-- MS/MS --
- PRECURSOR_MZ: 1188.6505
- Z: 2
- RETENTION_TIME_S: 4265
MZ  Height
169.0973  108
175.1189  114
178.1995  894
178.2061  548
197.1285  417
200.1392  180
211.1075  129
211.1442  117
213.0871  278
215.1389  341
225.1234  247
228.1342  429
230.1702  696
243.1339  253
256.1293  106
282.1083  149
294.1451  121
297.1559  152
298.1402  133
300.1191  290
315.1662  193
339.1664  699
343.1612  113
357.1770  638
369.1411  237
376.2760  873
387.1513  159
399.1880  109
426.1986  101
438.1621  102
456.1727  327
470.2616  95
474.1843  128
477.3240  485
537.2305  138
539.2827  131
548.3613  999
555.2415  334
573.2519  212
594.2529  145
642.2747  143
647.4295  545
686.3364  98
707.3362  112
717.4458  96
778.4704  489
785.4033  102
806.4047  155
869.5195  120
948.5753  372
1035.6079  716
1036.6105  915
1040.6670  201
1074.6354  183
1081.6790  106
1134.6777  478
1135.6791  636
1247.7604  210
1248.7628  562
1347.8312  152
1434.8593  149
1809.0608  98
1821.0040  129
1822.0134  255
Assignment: EINLSPDSSSVIVSGLMVATK(tmt), confident
Mods: a TMT 6/10/11-plex tag on K21; Chemical formula: C100[13C]4H179N24[15N]O35S; Theoretical neutral mass: 2375.2821 Da; Bond coverage: 12 of 20; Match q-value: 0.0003; Protein match: Fibronectin (Fn1, P11276); Residues: 1857-1877
Fragment matches: 376.2760 (y1) | 477.3240 (y2) | 548.3613 (y3) | 647.4295 (y4) | 778.4704 (y5) | 948.5753 (y7) | 1035.6079 (y8) | 1134.6777 (y9) | 1247.7604 (y10) | 243.1339 (b2) | 357.1770 (b3) | 470.2616 (b4) | 225.1234 (b2-H2O) | 339.1664 (b3-H2O) | 539.2827 (b5-H2O) | 215.1389 (a2) | 200.1392 (int. IN-CO) | 213.0871 (int. PD) | 228.1342 (int. IN) | 282.1083 (int. SPD-H2O) | 297.1559 (int. NLS-H2O) | 300.1191 (int. SPD) | 315.1662 (int. NLS) | 387.1513 (int. SPDS) | 474.1843 (int. PDSSS) | 573.2519 (int. PDSSSV) | 230.1702 (intact tag) | 1036.6105 (y8 M+1) | 1135.6791 (y9 M+1)

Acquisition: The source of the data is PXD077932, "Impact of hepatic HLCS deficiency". Taxonomy: Mus musculus. Experimental condition: run type: fraction series; material: liver; genotype: Hlcs floxed; time: 24 h fasted; tmt mix: eGFP-injected control and iCre-injected Hlcs liver knockout; fraction: 5. Proteolysis was carried out with trypsin. Instrument = Orbitrap Fusion Lumos; fragmentation = HCD.